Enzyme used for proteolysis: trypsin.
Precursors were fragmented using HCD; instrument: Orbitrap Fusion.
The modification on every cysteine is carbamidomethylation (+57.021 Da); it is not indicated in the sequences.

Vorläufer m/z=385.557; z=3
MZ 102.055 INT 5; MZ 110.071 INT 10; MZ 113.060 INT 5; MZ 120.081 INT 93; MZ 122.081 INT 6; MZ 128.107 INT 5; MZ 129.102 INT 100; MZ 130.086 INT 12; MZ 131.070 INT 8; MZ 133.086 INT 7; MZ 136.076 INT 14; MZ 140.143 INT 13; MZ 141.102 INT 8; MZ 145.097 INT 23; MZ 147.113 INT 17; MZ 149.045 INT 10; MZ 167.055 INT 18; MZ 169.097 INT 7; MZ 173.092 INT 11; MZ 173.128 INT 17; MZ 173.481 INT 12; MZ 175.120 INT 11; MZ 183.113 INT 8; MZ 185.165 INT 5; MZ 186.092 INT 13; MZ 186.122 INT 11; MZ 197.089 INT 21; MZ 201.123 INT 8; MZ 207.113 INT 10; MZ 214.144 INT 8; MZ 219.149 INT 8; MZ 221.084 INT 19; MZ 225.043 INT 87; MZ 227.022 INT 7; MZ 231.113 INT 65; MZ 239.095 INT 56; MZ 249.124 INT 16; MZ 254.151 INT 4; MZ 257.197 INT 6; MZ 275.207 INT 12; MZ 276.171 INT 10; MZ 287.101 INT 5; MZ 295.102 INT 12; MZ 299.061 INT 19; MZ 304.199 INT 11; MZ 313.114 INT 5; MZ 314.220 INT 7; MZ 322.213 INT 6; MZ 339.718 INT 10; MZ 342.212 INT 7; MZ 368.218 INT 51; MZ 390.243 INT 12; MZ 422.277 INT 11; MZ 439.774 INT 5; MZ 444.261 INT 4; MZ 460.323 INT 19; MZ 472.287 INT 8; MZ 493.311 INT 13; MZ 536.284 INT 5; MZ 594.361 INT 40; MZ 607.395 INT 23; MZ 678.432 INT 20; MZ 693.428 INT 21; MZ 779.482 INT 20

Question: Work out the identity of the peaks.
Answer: 147.113 is y1 +K | 460.323 is y4 +KKG | 607.395 is y5 +F | 304.199 is y5++ | 678.432 is y6 +A | 339.718 is y6++ | 779.482 is y7 +T | 390.243 is y7++ | 439.774 is y8++ +V | 129.102 is y1-H2O | 130.086 is y1-NH3 | 186.122 is y2-H2O | 314.220 is y3-H2O | 102.055 is a1 | 249.124 is a2 | 120.081 is immonium F

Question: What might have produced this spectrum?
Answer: EFVTAFKKGK, probability 0.99

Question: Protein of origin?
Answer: Protein disulfide-isomerase A4 (Pdia4, P08003), residues 493 to 502.